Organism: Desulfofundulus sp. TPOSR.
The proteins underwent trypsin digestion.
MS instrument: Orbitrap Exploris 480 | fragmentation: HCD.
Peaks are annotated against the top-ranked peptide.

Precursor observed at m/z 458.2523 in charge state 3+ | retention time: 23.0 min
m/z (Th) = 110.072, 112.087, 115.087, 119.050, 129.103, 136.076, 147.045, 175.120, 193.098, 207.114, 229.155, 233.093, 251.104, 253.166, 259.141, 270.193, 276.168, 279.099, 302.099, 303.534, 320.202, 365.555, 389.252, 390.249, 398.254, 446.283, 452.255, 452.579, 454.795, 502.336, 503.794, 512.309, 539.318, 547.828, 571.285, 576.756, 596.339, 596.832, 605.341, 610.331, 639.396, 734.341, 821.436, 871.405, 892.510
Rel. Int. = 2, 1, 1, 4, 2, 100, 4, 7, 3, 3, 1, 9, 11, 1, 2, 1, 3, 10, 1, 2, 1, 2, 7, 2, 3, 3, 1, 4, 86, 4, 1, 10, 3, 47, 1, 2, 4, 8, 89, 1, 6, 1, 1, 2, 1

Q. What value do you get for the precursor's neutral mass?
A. Subtract 1.00728 from the m/z and multiply the result by 3: 1371.735 Da.

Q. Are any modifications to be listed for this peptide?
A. No, there is none to report.

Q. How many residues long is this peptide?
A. Number of residues: 11.

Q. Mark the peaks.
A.
| m/z | ion |
|---|---|
| 175.120 | y1 +R |
| 276.168 | y2 +T |
| 389.252 | y3 +L |
| 502.336 | y4 +I |
| 639.396 | y5 +H |
| 320.202 | y5++ |
| 398.254 | y6++ +R |
| 454.795 | y7++ +I |
| 512.309 | y8++ +D |
| 547.828 | y9++ +A |
| 365.555 | y9+++ |
| 605.341 | y10++ +D |
| 279.099 | b2 +YD |
| 871.405 | b7 |
| 259.141 | y2-NH3 |
| 446.283 | y7-NH3++ |
| 503.794 | y8-NH3++ |
| 539.318 | y9-NH3++ |
| 596.339 | y10-H2O++ |
| 596.832 | y10-NH3++ |
| 251.104 | a2 |
| 452.579 | parent-NH3+++ |
| 270.193 | int. IR |
| 302.099 | int. DAD |
| 110.072 | immonium H |
| 112.087 | immonium R-NH3 |
| 136.076 | immonium Y |

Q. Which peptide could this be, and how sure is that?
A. YDADIRHILTR
Confidence in the match: confident